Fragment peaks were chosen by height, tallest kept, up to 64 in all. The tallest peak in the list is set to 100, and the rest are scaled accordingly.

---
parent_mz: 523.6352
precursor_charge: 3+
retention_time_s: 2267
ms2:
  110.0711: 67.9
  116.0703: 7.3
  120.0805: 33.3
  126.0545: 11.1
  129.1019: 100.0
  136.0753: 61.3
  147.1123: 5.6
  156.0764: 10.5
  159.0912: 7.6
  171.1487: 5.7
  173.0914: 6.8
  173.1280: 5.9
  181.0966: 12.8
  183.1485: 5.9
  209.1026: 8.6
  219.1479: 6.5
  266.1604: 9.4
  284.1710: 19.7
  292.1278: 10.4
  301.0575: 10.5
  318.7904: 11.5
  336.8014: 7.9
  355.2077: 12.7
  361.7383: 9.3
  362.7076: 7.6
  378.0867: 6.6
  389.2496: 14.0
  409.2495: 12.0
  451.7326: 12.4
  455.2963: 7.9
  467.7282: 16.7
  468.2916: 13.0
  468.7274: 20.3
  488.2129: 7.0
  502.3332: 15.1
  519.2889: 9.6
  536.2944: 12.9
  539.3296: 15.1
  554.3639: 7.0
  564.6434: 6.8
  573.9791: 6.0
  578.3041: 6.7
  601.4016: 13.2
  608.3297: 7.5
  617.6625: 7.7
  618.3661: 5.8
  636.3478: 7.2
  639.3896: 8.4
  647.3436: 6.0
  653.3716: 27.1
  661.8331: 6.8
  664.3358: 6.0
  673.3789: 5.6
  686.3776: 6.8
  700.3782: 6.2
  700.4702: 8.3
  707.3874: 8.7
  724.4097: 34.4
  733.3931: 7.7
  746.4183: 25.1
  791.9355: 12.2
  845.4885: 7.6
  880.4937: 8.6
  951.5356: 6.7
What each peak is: 147.1123 (y1 +K) | 284.1710 (y2 +H) | 355.2077 (y3 +A) | 468.2916 (y4 +L) | 539.3296 (y5 +A) | 653.3716 (y6 +N) | 724.4097 (y7 +A) | 362.7076 (y7(2+)) | 880.4937 (y9 +GV) | 951.5356 (y10 +A) | 639.3896 (y13(2+) +KVV) | 292.1278 (b2 +YQ) | 519.2889 (b4 +KV) | 746.4183 (b7 +VAG) | 845.4885 (b8 +V) | 129.1019 (y1-H2O) | 266.1604 (y2-H2O) | 636.3478 (y6-NH3) | 707.3874 (y7-NH3) | 209.1026 (internal-AH) | 455.2963 (internal-QKVV) | 110.0711 (imm H) | 136.0753 (imm Y)
Hits:
#1 YQKVVAGVANALAHK [99%]
Modifications: none
Formula: C71H117N21O19
Calculated monoisotopic mass: 1567.8835 Da
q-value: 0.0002

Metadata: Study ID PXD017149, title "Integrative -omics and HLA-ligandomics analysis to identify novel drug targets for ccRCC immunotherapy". Organism: Homo sapiens. Experimental condition: material: tumor tissue; clinical group: clear cell renal cell carcinoma; extract: HLA class II peptides (Tü39 and L243 immunoprecipitation). A protease was not used on the sample before the peptides were measured. Instrument: LTQ Orbitrap, HCD.